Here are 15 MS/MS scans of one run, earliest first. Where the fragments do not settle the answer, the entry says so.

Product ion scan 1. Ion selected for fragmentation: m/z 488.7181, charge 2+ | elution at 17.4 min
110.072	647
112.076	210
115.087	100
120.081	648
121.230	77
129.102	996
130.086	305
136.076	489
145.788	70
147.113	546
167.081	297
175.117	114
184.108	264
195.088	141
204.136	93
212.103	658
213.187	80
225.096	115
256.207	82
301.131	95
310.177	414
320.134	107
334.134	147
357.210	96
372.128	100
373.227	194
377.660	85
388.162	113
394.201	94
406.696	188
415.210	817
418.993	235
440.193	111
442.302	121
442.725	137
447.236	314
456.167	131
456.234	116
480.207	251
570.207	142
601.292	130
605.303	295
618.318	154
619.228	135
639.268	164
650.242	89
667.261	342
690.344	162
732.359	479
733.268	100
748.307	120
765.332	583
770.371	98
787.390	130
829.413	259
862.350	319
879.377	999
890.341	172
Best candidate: PNC(+57.02)GTHYK (prob. 0.99)
Peak assignments:
- y1, 147.113
- y2, 310.177
- y3, 447.236
- y5, 605.303
- y6, 765.332
- y7, 879.377
- y7++, 440.193
- b2, 212.103
- b6, 667.261
- b6++, 334.134
- y1-H2O, 129.102
- y1-NH3, 130.086
- y6-NH3, 748.307
- y7-NH3, 862.350
- a2, 184.108
- a6, 639.268
- parent-NH3++, 480.207
- int(HY), 301.131
- int(C(+57.02)GTH), 456.167
- imm(H), 110.072
- imm(Y), 136.076

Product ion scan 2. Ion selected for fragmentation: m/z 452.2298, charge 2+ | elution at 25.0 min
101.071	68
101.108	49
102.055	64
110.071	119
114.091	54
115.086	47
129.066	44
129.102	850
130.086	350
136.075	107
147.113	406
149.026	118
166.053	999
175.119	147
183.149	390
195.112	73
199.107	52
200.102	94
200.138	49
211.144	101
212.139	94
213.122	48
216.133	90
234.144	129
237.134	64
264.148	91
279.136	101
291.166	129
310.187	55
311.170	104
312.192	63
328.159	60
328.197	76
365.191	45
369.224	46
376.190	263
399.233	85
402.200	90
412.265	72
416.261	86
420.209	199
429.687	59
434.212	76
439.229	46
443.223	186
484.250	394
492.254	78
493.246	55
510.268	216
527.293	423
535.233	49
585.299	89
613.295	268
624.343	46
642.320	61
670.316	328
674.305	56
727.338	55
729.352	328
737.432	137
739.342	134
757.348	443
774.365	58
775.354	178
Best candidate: (+27.99)-IARDEGSK (prob. 0.90)
Peak assignments:
- y1, 147.113
- y2, 234.144
- y3, 291.166
- y4, 420.209
- y5, 535.233
- b2, 213.122
- b3, 369.224
- b4, 484.250
- b5, 613.295
- b6, 670.316
- b7, 757.348
- y1-H2O, 129.102
- y1-NH3, 130.086
- y2-H2O, 216.133
- y4-H2O, 402.200
- y6-NH3, 674.305
- b2-H2O, 195.112
- b7-H2O, 739.342
- a1, 114.091
- a5, 585.299
- a6, 642.320
- a7, 729.352
- parent-H2O++, 443.223
- imm(K), 101.108
- imm(E), 102.055

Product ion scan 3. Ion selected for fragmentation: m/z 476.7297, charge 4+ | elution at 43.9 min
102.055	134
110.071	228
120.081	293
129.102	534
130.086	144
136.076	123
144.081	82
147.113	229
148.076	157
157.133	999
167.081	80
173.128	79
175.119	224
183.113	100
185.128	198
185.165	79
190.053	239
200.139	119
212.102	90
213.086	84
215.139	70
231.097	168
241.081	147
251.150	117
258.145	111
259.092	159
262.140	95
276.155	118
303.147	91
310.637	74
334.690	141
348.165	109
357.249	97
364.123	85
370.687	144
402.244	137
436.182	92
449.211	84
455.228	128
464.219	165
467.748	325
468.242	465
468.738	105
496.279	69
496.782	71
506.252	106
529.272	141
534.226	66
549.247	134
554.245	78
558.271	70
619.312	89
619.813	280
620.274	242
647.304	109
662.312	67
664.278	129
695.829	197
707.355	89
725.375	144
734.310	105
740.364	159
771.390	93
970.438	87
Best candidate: AIEEAPSVHHVNPSC(+57.02)KD(+14.02) (prob. 0.55); or AIEEAPSVHHVNPSC(+57.02)K(+14.02)D (prob. 0.35)
Peak assignments (best match):
- y2, 276.155
- y3, 436.182
- y5, 620.274
- y5++, 310.637
- y6, 734.310
- y8, 970.438
- y9++, 554.245
- y11++, 647.304
- y12++, 695.829
- y12+++, 464.219
- b2, 185.128
- y2-H2O, 258.145
- a2, 157.133
- imm(E), 102.055
- imm(H), 110.071

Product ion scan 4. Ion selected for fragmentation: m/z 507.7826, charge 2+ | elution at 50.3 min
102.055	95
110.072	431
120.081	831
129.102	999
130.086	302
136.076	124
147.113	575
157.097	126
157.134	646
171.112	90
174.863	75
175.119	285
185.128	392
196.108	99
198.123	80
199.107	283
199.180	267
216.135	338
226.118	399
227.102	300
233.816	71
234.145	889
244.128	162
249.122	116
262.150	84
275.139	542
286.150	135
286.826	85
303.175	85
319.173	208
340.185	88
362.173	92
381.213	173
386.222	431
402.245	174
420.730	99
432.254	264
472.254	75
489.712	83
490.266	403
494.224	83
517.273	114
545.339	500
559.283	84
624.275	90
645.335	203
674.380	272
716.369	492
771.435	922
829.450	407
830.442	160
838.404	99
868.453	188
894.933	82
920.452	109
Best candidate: KS(+27.99)PEIISGR (prob. 0.75); or (+27.99)-KSPEIISGR (prob. 0.10)
Peak assignments (best match):
- y1, 175.119
- y3, 319.173
- y4, 432.254
- y5, 545.339
- y6, 674.380
- y7, 771.435
- y7++, 386.222
- b2, 244.128
- b8++, 420.730
- y8-H2O, 868.453
- b2-H2O, 226.118
- b2-NH3, 227.102
- b6-NH3++, 340.185
- a2, 216.135
- imm(E), 102.055

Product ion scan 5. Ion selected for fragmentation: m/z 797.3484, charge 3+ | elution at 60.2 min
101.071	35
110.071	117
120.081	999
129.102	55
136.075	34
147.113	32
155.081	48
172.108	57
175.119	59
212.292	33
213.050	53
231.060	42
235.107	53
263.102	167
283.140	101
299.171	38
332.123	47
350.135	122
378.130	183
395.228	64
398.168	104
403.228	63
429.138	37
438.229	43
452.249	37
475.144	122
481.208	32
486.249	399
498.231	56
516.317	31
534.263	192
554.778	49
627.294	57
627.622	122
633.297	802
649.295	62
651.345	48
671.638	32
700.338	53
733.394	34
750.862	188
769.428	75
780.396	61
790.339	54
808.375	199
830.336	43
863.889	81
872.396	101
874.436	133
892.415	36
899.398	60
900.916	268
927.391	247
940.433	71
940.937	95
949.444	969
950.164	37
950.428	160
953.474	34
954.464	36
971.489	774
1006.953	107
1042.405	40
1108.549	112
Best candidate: (+27.99)-SDFDPGQDTYQHPPKDSSGQR (prob. 0.55); or S(+27.99)DFDPGQDTYQHPPKDSSGQR (prob. 0.35)
Peak assignments (best match):
- y1, 175.119
- y5, 534.263
- y6, 649.295
- y8, 874.436
- y9, 971.489
- y9++, 486.249
- y10, 1108.549
- y10++, 554.778
- y12++, 700.338
- y13++, 750.862
- y14++, 808.375
- y16++, 900.916
- y17++, 949.444
- y18++, 1006.953
- y18+++, 671.638
- b2, 231.060
- b3, 378.130
- y9-H2O, 953.474
- y9-NH3, 954.464
- y15-NH3++, 863.889
- y17-H2O++, 940.433
- y17-NH3++, 940.937
- b2-H2O, 213.050
- b4-H2O, 475.144
- a3, 350.135
- int(PG), 155.081
- int(DF-CO), 235.107
- int(DF), 263.102
- int(PGQ), 283.140
- int(DPGQ), 398.168
- imm(Q), 101.071
- imm(H), 110.071
- imm(F), 120.081
- imm(Y), 136.075

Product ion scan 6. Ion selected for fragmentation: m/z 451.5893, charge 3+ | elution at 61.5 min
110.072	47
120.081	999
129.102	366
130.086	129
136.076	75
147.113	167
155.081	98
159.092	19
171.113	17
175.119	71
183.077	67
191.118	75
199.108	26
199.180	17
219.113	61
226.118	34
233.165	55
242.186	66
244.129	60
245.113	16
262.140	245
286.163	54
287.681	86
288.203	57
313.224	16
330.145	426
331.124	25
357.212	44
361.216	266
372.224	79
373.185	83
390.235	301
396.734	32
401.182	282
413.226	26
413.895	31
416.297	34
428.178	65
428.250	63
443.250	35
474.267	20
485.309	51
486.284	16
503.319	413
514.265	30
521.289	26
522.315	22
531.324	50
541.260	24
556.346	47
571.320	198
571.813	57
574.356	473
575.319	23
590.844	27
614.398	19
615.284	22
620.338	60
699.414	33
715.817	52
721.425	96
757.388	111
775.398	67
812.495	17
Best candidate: IPTNDLKPGELR (prob. 0.90)
Peak assignments:
- y1, 175.119
- y2, 288.203
- y4, 474.267
- y5, 571.320
- y5++, 286.163
- y6, 699.414
- y7, 812.495
- y9++, 521.289
- y10++, 571.813
- y11++, 620.338
- y11+++, 413.895
- b5, 541.260

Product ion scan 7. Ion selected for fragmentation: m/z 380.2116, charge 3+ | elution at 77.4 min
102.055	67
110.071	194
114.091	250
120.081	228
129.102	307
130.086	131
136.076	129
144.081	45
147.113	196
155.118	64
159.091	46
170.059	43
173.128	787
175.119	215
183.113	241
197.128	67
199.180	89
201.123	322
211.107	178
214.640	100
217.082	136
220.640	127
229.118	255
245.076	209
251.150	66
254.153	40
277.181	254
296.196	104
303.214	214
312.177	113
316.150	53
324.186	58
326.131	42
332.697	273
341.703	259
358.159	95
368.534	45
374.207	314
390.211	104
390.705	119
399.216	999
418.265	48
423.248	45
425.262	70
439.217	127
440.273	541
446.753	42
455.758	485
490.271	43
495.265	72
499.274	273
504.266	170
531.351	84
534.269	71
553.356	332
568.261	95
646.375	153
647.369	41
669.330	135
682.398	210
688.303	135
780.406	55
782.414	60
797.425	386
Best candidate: (+27.99)-LSLDELHRK (prob. 0.85); or something unlisted (prob. 0.15)
Peak assignments:
- y1, 147.113
- y2, 303.214
- y3, 440.273
- y3++, 220.640
- y4, 553.356
- y4++, 277.181
- y5, 682.398
- y5++, 341.703
- y6, 797.425
- y6++, 399.216
- y7++, 455.758
- y8++, 499.274
- b2, 229.118
- y1-H2O, 129.102
- y1-NH3, 130.086
- y3-NH3, 423.248
- y5-H2O++, 332.697
- y6-NH3, 780.406
- y6-H2O++, 390.211
- y6-NH3++, 390.705
- y7-H2O++, 446.753
- y8-H2O++, 490.271
- b2-H2O, 211.107
- b4-H2O, 439.217
- b5-H2O, 568.261
- a1, 114.091
- a2, 201.123
- parent-H2O+++, 374.207
- int(DE-CO), 217.082
- int(DE), 245.076
- int(LH), 251.150
- int(SLD), 316.150
- int(LDE), 358.159
- imm(E), 102.055
- imm(H), 110.071

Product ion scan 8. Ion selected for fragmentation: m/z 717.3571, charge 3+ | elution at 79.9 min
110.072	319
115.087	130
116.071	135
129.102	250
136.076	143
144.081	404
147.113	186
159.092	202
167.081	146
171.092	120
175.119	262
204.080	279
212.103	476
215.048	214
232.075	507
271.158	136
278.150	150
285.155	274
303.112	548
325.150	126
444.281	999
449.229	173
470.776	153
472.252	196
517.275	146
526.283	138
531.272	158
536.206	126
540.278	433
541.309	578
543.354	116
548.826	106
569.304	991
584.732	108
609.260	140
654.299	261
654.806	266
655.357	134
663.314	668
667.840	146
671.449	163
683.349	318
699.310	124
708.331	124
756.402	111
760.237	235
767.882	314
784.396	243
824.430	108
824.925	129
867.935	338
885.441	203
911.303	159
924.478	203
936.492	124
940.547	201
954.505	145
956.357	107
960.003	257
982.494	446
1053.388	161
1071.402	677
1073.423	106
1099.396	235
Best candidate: AC(+57.02)ALSIAESC(+47.98)RPGDKVPSIK (prob. 0.85); or something unlisted (prob. 0.15)
Peak assignments:
- y1, 147.113
- y4, 444.281
- y5, 543.354
- y6, 671.449
- y9, 940.547
- y9++, 470.776
- y10++, 548.826
- y12++, 667.840
- y14++, 767.882
- y15++, 824.430
- y16++, 867.935
- y17++, 924.478
- y18++, 960.003
- b2, 232.075
- b3, 303.112
- y1-H2O, 129.102
- a2, 204.080
- y15++ M+1, 824.925

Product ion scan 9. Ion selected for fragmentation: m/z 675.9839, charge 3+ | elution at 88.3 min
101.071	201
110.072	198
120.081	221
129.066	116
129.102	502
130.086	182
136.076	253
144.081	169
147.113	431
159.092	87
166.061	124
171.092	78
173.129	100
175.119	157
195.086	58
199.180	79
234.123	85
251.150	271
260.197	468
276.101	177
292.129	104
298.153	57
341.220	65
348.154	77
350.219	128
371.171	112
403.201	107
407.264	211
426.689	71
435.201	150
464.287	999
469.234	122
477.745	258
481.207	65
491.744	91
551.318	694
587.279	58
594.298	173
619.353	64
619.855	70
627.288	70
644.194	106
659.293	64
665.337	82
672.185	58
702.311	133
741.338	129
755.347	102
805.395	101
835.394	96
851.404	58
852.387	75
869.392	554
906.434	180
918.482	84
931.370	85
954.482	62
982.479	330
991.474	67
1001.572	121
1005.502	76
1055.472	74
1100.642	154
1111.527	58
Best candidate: GAM(+15.99)ITHQNIINDC(+47.98)SGFIK (prob. 0.90)
Peak assignments:
- y1, 147.113
- y2, 260.197
- y3, 407.264
- y4, 464.287
- y5, 551.318
- y6, 702.311
- b2, 129.066
- b3, 276.101
- b6, 627.288
- b7, 755.347
- b8, 869.392
- b8++, 435.201
- b9, 982.479
- b9++, 491.744
- y1-H2O, 129.102
- y1-NH3, 130.086
- b4-H2O, 371.171
- b8-CH4SO, 805.395
- b8-NH3++, 426.689
- b9-CH4SO, 918.482
- a2, 101.071
- a9, 954.482
- int(SGF), 292.129
- int(NII), 341.220
- imm(H), 110.072
- imm(F), 120.081

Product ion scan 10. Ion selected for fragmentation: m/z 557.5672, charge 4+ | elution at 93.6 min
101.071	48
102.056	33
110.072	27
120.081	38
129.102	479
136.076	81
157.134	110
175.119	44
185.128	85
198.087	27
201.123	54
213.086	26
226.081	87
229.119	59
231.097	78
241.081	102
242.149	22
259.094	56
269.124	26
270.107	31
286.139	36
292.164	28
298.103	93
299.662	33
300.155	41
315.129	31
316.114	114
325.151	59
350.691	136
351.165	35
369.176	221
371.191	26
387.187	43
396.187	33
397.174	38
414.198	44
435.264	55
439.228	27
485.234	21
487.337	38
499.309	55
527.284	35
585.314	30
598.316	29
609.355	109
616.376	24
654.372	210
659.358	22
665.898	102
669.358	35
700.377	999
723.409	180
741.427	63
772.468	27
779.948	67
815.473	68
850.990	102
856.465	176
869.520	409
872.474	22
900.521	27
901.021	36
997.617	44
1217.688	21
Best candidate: IAS(+27.99)QVAALDLGYKPGVEAIRK (prob. 0.80); or (+27.99)-IASQVAALDLGYKPGVEAIRK (prob. 0.05)
Peak assignments (best match):
- y4, 487.337
- y5, 616.376
- y7, 772.468
- y8, 869.520
- y8++, 435.264
- y9, 997.617
- y9++, 499.309
- y11, 1217.688
- y11++, 609.355
- y12++, 665.898
- y13++, 723.409
- y14++, 779.948
- y15++, 815.473
- y16++, 850.990
- y17++, 900.521
- b2, 185.128
- b3, 300.155
- b5, 527.284
- b6, 598.316
- b7, 669.358
- y1-H2O, 129.102
- a2, 157.134
- int(VAA), 242.149
- int(DLG), 286.139
- int(AS(+27.99)Q), 315.129
- int(AALD), 371.191
- int(AS(+27.99)QV), 414.198
- imm(Q), 101.071
- imm(E), 102.056
- imm(Y), 136.076
- y17++ M+1, 901.021

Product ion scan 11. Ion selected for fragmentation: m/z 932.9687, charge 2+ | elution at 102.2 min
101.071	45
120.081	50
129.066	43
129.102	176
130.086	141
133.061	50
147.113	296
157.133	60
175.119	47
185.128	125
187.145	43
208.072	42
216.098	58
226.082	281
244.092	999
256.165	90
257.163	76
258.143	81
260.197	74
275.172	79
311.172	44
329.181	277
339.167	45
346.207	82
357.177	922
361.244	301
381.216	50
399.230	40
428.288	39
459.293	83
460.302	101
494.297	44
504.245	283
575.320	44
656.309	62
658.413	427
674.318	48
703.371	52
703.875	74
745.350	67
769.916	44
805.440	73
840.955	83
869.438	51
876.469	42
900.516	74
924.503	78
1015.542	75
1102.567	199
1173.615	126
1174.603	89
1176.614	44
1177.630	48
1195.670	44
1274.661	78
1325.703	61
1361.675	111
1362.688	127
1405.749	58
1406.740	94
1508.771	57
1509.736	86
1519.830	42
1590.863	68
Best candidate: (+27.99)-SQIFSTASDNQPTVTIK (prob. 0.65); or S(+27.99)QIFSTASDNQPTVTIK (prob. 0.25)
Peak assignments (best match):
- y1, 147.113
- y2, 260.197
- y3, 361.244
- y6, 658.413
- y8, 900.516
- y9, 1015.542
- y10, 1102.567
- y11, 1173.615
- y12, 1274.661
- y14, 1508.771
- b2, 244.092
- b3, 357.177
- b4, 504.245
- y1-H2O, 129.102
- y1-NH3, 130.086
- b2-H2O, 226.082
- b3-H2O, 339.167
- b6-H2O, 674.318
- b7-H2O, 745.350
- a2, 216.098
- a3, 329.181
- imm(Q), 101.071
- imm(F), 120.081

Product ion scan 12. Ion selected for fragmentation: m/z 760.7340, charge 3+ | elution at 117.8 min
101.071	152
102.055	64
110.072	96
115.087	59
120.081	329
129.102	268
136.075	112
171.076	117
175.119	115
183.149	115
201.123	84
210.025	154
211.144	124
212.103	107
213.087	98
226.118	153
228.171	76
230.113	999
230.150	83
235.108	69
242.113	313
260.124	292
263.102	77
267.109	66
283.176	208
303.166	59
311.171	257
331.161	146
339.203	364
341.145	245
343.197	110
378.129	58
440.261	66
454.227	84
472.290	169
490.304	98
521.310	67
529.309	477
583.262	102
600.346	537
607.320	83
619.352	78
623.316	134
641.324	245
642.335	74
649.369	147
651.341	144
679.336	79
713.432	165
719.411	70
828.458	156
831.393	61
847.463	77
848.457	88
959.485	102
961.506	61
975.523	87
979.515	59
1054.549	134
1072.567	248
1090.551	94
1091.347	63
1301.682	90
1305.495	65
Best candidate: TSAAPGGVPLQPQDLEFTKLPN (prob. 0.90)
Peak assignments:
- y2, 230.113
- y3, 343.197
- y6, 719.411
- y7, 848.457
- y11, 1301.682
- y11++, 651.341
- y18++, 975.523
- b3, 260.124
- b4, 331.161
- b8, 641.324
- b11, 979.515
- y2-H2O, 212.103
- y2-NH3, 213.087
- y11-H2O++, 642.335
- b2-H2O, 171.076
- b3-H2O, 242.113
- b8-H2O, 623.316
- b11-H2O, 961.506
- a4, 303.166
- int(APG), 226.118
- int(PGGV), 311.171
- int(PLQ), 339.203
- int(PQD), 341.145
- int(PQDL), 454.227
- int(FTKL), 490.304
- int(PGGVPL), 521.310
- imm(Q), 101.071
- imm(E), 102.055
- imm(F), 120.081

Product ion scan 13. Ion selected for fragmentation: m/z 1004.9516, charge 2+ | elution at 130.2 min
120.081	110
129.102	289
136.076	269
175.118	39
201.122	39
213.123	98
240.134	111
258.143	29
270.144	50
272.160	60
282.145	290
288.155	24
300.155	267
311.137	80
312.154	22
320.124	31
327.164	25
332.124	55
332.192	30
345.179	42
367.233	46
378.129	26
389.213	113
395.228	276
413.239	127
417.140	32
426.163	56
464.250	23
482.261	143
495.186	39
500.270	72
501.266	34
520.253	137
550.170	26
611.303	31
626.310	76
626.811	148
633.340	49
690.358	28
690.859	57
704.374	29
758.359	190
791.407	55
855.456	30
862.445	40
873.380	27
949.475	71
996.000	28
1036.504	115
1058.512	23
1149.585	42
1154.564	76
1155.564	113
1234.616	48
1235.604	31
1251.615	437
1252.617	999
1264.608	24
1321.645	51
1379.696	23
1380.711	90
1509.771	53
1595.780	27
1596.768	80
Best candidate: YFDS(+27.99)FGDLSSASAIMGNAK (prob. 0.65); or something unlisted (prob. 0.35)
Peak assignments:
- y3, 332.192
- y4, 389.213
- y5, 520.253
- y6, 633.340
- y7, 704.374
- y8, 791.407
- y9, 862.445
- y10, 949.475
- y11, 1036.504
- y12, 1149.585
- y13, 1264.608
- y14, 1321.645
- b2, 311.137
- b3, 426.163
- y1-H2O, 129.102
- y2-NH3, 201.122
- int(LSS-H2O), 270.144
- int(SAI), 272.160
- int(LSS), 288.155
- int(S(+27.99)FG), 320.124
- int(FDS(+27.99)), 378.129
- imm(F), 120.081
- imm(Y), 136.076

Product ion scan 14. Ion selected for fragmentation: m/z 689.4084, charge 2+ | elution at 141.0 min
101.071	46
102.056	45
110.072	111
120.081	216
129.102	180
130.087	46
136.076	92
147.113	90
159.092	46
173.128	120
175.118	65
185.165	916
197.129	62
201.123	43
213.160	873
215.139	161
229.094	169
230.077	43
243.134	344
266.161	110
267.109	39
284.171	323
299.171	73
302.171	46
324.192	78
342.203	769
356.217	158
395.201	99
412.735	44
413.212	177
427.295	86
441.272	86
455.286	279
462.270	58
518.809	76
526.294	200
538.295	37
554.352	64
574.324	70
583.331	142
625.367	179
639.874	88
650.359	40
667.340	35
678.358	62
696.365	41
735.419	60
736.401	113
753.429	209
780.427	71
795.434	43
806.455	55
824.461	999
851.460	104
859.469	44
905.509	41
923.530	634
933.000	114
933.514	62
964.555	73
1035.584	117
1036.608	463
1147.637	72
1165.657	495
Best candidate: VLELVAQVLEHK (prob. 0.99)
Peak assignments:
- y1, 147.113
- y2, 284.171
- y3, 413.212
- y4, 526.294
- y5, 625.367
- y6, 753.429
- y7, 824.461
- y7++, 412.735
- y8, 923.530
- y8++, 462.270
- y9, 1036.608
- y9++, 518.809
- y10, 1165.657
- y10++, 583.331
- y11++, 639.874
- b2, 213.160
- b3, 342.203
- b4, 455.286
- b5, 554.352
- y1-H2O, 129.102
- y1-NH3, 130.087
- y2-H2O, 266.161
- y3-H2O, 395.201
- y6-H2O, 735.419
- y6-NH3, 736.401
- y7-H2O, 806.455
- y10-H2O, 1147.637
- y10-H2O++, 574.324
- b3-H2O, 324.192
- a2, 185.165
- int(LE-CO), 215.139
- int(LE), 243.134
- int(EH), 267.109
- int(VAQ), 299.171
- int(LEL), 356.217
- imm(Q), 101.071
- imm(E), 102.056
- imm(H), 110.072

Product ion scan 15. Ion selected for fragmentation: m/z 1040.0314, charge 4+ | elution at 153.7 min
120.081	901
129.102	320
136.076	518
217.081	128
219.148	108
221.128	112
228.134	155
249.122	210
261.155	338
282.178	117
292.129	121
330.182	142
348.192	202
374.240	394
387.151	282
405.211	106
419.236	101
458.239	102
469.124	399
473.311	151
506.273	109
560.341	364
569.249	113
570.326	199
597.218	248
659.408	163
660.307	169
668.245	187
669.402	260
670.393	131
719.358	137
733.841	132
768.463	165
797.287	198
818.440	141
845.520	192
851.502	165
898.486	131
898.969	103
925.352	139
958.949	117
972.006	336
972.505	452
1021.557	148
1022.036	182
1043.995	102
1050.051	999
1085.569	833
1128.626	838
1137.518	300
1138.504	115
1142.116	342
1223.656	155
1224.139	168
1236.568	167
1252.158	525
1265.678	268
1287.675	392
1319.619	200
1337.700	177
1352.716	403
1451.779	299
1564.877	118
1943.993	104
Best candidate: SEC(+47.98)TKAEQLVVTFVAGYIAGVFC(+57.02)AIVSHPADSVVSVLNK (prob. 0.65); or something unlisted (prob. 0.35)
Peak assignments:
- y2, 261.155
- y3, 374.240
- y4, 473.311
- y5, 560.341
- y6, 659.408
- y8, 845.520
- y11, 1128.626
- y12, 1265.678
- y13, 1352.716
- y14, 1451.779
- y15, 1564.877
- y17++, 898.486
- y18++, 972.006
- y19++, 1021.557
- y20++, 1050.051
- y21++, 1085.569
- y22++, 1142.116
- y23++, 1223.656
- y24++, 1252.158
- y25++, 1287.675
- b2, 217.081
- b4, 469.124
- b5, 597.218
- b6, 668.245
- b7, 797.287
- b8, 925.352
- b10, 1137.518
- b10++, 569.249
- b11, 1236.568
- y1-H2O, 129.102
- b12-H2O, 1319.619
- b12-H2O++, 660.307
- b13-H2O++, 733.841
- int(TF-CO), 221.128
- int(LN), 228.134
- int(TF), 249.122
- int(AGY), 292.129
- int(VTF-H2O), 330.182
- int(VTF), 348.192
- int(AGYI), 405.211
- imm(F), 120.081
- imm(Y), 136.076
- y18++ M+1, 972.505

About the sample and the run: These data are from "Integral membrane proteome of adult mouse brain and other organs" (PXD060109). In terms of species, the sample is from Mus musculus. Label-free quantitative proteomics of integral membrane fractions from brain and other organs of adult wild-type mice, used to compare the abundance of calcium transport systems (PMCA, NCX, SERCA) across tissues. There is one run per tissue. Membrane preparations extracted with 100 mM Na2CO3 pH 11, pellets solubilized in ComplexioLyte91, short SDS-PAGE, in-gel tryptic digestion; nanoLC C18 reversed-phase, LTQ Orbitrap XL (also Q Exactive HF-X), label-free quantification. The sample: genotype: wild type; material: heart; extract: integral membrane fraction (carbonate-extracted); time: adult. The digest was prepared with trypsin.